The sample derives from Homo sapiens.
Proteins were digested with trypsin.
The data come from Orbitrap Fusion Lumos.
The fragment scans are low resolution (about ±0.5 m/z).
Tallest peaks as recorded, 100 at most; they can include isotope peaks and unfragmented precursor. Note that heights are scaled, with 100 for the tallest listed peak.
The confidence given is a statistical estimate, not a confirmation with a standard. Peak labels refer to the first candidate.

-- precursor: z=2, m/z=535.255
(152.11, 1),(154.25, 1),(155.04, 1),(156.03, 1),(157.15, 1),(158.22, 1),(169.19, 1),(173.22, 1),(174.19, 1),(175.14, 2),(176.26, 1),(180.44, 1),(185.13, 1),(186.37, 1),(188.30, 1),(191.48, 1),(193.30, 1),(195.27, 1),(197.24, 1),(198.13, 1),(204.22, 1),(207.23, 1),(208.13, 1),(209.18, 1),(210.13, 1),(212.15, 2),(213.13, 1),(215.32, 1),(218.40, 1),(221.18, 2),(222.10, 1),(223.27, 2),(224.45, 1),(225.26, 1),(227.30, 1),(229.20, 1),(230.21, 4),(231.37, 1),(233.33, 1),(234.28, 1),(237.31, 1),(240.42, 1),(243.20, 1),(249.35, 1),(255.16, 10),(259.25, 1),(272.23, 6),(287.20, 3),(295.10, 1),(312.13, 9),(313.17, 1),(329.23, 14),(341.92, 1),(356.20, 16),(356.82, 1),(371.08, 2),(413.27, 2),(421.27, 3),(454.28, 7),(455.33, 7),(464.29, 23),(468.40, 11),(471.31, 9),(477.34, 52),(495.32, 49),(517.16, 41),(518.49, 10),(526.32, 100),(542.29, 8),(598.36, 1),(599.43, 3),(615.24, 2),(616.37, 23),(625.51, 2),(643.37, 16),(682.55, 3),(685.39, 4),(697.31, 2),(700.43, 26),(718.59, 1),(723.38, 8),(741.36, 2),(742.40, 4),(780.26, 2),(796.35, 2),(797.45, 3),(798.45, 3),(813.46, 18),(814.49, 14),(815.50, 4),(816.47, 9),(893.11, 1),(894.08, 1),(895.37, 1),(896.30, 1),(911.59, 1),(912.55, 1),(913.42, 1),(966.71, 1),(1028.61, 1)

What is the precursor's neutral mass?
Using (m/z − 1.00728) × 2, the mass is 1068.495 Da.

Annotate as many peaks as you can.
175.14 -> y1 | 272.23 -> y2 | 329.23 -> y3 | 616.37 -> y5 | 287.20 -> b1 | 454.28 -> b2 | 798.45 -> b5 | 255.16 -> y2-NH3 | 312.13 -> y3-NH3 | 599.43 -> y5-NH3 | 685.39 -> y6-H3PO4 | 356.20 -> b2-H3PO4 | 542.29 -> b3-H3PO4 | 643.37 -> b4-H3PO4 | 723.38 -> b4-H2O | 700.43 -> b5-H3PO4 | 780.26 -> b5-H2O | 797.45 -> b6-H3PO4 | 526.32 -> precursor-H2O++

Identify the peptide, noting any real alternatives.
(+229.16)-GS(+79.97)WTGPR
Match confidence: 99%

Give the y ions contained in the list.
y1, y2, y3 and y5.

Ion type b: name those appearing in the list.
b1, b2 and b5.

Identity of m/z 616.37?
m/z 616.37 is identified as y5, representing the last 5 residues (WTGPR), charge 1+.